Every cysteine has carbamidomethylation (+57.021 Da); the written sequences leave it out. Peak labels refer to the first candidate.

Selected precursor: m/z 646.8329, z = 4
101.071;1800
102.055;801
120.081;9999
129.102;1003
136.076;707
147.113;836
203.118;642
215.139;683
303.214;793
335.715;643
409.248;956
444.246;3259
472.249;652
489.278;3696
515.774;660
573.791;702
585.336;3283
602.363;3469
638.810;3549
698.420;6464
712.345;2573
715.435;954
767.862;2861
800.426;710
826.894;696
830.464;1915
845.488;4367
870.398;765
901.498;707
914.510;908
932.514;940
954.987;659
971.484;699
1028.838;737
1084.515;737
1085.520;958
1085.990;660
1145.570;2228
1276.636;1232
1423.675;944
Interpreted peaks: 120.081 imm(F); 698.420 b6; 845.488 b7; 489.278 y4; 638.810 y11^2; 602.363 y5; 585.336 b5; 767.862 y13-17^2; 712.345 y12^2; 1145.570 y10; 830.464 y7; 101.071 imm(Q); 1276.636 y11; 129.102 y1-18; 715.435 y6; 1423.675 y12; 932.514 b8; 914.510 b8-18; 147.113 y1; 102.055 imm(E); 303.214 y2; 901.498 y8; 826.894 y14^2; 515.774 y9^2; 472.249 b4
Peptide candidates: {"TDRVILFSTQFMDEADILADRK": 0.99}
Modified residues: none; Molecular formula: C113H182N30O37S; Calculated monoisotopic mass: 2583.3003 Da; Mass error: +0.9 ppm; Bonds covered: 16 of 21; Observed mass: 2583.302 Da; Order taken from the database: T1-V4, T9-Q10, A19-D20

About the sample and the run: Taxonomy: Homo sapiens. Sample conditions: method: Q Exactive, LC-MS/MS. The protease used was trypsin. The fragmentation method was HCD.